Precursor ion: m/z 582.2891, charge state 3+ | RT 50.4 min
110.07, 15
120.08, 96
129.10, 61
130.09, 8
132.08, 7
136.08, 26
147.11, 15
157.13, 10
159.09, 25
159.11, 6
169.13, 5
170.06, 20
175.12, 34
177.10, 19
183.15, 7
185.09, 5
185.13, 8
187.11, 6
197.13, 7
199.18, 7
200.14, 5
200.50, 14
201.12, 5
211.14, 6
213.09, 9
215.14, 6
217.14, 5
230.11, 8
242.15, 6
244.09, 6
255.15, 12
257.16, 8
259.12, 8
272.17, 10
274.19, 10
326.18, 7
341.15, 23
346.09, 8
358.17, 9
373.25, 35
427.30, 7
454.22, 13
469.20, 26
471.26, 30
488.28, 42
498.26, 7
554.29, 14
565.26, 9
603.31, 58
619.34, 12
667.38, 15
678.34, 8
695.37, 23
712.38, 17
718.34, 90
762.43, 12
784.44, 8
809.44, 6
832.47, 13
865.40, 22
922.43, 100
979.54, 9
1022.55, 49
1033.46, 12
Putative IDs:
1) LPDQQLQGFDDDVVR [firm, 99%]
Modifications: none; Precursor mass error: +1.5 ppm; Share of listed intensity explained: 59%; Bond coverage: 11 of 14; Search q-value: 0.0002
Ion assignments: 922.43 (y8), 120.08 (F immonium), 718.34 (y6), 603.31 (y5), 488.28 (y4), 373.25 (y3), 175.12 (y1), 471.26 (y4-NH3), 469.20 (int(PDQQ)), 695.37 (b6), 341.15 (int(PDQ)), 865.40 (y7), 667.38 (a6), 454.22 (b4), 1033.46 (y9-NH3), 274.19 (y2), 565.26 (b5-NH3), 213.09 (int(PD)), 257.16 (y2-NH3), 678.34 (b6-NH3), 346.09 (int(DDD)), 183.15 (a2), 244.09 (int(DQ)), 211.14 (b2), 242.15 (int(QL)), 185.09 (int(PD-CO))

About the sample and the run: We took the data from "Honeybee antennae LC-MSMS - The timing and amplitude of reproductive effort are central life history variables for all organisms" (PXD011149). In terms of species, the sample is from Apis mellifera. Peptides were generated by digestion with trypsin. Spectrometer: Q Exactive.